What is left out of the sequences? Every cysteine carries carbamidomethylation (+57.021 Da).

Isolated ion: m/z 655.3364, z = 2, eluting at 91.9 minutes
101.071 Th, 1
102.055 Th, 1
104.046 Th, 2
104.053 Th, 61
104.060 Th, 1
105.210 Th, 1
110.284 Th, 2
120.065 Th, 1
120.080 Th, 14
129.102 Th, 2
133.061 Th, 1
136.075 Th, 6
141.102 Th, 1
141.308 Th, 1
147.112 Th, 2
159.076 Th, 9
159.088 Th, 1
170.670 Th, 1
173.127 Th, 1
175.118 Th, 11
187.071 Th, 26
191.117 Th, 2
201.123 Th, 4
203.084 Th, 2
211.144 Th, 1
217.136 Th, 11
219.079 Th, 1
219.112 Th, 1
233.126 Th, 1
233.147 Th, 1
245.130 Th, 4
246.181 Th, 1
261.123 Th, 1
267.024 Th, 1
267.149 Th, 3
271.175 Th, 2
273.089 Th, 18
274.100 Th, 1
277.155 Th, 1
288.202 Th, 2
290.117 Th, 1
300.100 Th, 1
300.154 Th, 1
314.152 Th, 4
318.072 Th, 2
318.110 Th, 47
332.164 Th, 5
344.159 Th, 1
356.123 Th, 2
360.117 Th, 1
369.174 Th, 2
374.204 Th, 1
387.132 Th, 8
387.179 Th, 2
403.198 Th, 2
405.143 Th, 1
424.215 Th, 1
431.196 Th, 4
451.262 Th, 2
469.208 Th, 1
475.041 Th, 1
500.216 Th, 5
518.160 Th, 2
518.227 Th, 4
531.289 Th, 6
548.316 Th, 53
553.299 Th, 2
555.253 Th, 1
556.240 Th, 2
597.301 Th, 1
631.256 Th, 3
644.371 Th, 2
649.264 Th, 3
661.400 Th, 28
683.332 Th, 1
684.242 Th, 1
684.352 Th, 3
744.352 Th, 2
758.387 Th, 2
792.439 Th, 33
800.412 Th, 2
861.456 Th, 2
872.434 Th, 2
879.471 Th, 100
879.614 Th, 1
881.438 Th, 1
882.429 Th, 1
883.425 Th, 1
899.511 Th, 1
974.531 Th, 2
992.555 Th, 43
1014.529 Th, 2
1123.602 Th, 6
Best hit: DAMLSMLPYLR
How sure: 0.99
Not ruled out: none
Mods: none; Elemental formula: C58H96N14O16S2; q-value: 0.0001; Protein: Rubisco LSMT substrate-binding domain-containing protein (AXG93_4876s1110, A0A176WC59); Measured neutral mass: 1308.658 Da; Order not shown by the fragments: D1-A2
Fragment matches: 175.118 is y1; 288.202 is y2; 451.262 is y3; 548.316 is y4; 661.400 is y5; 792.439 is y6; 879.471 is y7; 992.555 is y8; 1123.602 is y9; 187.071 is b2; 318.110 is b3; 431.196 is b4; 518.227 is b5; 649.264 is b6; 271.175 is y2-NH3; 531.289 is y4-NH3; 644.371 is y5-NH3; 861.456 is y7-H2O; 553.299 is y9-H2O^2; 300.100 is b3-H2O; 500.216 is b5-H2O; 631.256 is b6-H2O; 159.076 is a2; 290.117 is a3; 403.198 is a4; 173.127 is int(LS-CO); 201.123 is int(LS); 203.084 is int(AM); 211.144 is int(LP); 217.136 is int(ML-CO); 219.079 is int(SM); 233.126 is int(PY-CO); 245.130 is int(ML); 261.123 is int(PY); 277.155 is int(YL); 314.152 is int(MLS-H2O); 332.164 is int(MLS); 374.204 is int(LPY); 104.053 is Imm-M; 136.075 is Imm-Y

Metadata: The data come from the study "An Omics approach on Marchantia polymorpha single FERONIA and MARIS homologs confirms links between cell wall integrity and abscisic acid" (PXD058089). The sample comes from Marchantia polymorpha. Experimental condition: run type: fraction series; material: thallus with rhizoids; pooled conditions: Tak-1, Tak-2, Mpfer-1, Mpmri-1; extract: strong cation exchange fractionation; fraction: SCX fraction 7. The digest was prepared with trypsin. The fragmentation method was HCD, and the measurements were made on Q Exactive Plus.